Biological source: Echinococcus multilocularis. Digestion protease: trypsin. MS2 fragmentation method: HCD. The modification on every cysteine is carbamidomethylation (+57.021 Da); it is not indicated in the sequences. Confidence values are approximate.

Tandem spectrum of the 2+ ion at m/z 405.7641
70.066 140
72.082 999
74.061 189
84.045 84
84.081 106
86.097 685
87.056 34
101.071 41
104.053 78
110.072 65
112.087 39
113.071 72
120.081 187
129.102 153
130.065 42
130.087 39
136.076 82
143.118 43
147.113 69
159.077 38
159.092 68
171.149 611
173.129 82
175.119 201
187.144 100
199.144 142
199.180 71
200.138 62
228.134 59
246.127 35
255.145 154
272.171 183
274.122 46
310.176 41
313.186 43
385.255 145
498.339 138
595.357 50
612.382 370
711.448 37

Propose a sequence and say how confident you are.
1) VVNLLPR 99%

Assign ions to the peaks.
72.08 = imm(V); 86.10 = imm(L/I); 171.15 = a_2+; 612.38 = y_5+; 175.12 = y_1+; 272.17 = y_2+; 255.15 = y_2-NH3+; 385.26 = y_3+; 199.14 = b_2+; 70.07 = imm(P); 498.34 = y_4+; 200.14 = internal NL-CO; 228.13 = internal NL; 595.36 = y_5-NH3+; 313.19 = b_3+; 112.09 = imm(R-NH3); 711.45 = y_6+; 87.06 = imm(N)

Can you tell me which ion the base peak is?
The ion imm(V) accounts for m/z 72.082: the immonium ion of valine.

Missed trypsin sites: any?
No, none.